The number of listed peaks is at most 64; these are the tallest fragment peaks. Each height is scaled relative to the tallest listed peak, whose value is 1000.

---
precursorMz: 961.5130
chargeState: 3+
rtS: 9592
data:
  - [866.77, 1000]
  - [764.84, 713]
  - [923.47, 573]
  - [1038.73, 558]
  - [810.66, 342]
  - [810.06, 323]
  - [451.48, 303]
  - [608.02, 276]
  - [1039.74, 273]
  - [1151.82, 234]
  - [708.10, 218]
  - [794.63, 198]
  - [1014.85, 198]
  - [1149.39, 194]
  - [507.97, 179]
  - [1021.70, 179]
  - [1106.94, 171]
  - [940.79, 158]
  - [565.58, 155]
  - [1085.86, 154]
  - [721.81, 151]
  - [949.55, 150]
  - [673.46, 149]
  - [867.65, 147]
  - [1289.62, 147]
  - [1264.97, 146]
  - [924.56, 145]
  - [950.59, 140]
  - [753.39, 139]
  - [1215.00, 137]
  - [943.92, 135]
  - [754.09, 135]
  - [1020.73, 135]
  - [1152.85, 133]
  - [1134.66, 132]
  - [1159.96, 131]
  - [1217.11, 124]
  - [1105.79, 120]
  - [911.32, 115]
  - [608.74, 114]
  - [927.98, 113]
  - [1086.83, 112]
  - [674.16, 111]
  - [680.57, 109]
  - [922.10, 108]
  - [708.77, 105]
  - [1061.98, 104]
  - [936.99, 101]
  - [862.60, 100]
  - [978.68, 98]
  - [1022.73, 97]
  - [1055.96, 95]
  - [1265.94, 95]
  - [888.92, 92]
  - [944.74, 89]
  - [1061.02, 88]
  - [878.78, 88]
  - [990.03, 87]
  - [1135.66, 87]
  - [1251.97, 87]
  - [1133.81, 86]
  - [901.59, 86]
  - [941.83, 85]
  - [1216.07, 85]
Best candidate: (tmtpro)-QQVQLLAEMC(cam)ILIDENDNK(tmtpro)
Certainty: 0.99
Modifications: a TMTpro tag on the N-terminus, carbamidomethylation on C10 and a TMTpro tag on K19; Formula: C111[13C]14H210N28[15N]4O40S2; Mass error: -0.1 ppm; Intensity explained: 45%; Bonds covered: 9 of 18; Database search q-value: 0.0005; Organism: Homo sapiens; Residues whose order the peaks leave open: Q1-L6, E8-I11, D14-E15
Peaks accounted for: 451.48 = y1; 565.58 = y2; 680.57 = y3; 794.63 = y4; 810.06 = b11++; 866.77 = b12++; 923.47 = b13++; 1014.85 = b6; 1020.73 = y6-H2O; 1021.70 = y6-NH3; 1022.73 = y6-NH3 isotope; 1038.73 = y6; 1039.74 = y6 isotope; 1085.86 = b7; 1086.83 = b7 isotope; 1133.81 = y7-H2O; 1151.82 = y7; 1152.85 = y7 isotope; 1159.96 = b17++; 1264.97 = y8; 1265.94 = y8 isotope

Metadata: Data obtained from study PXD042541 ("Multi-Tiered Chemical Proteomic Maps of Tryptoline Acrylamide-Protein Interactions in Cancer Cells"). The biological material was derived from Homo sapiens. Human cancer cells treated with alkynylated stereoprobes; labelled proteins enriched and analysed by multiplexed chemoproteomic LC-MS/MS on Orbitrap Fusion/Eclipse. Conditions of this sample: strain: Ramos; material: cells. The protease used was trypsin. The method of fragmentation was CID. Fragment masses are of low resolution, good to about 0.5 m/z.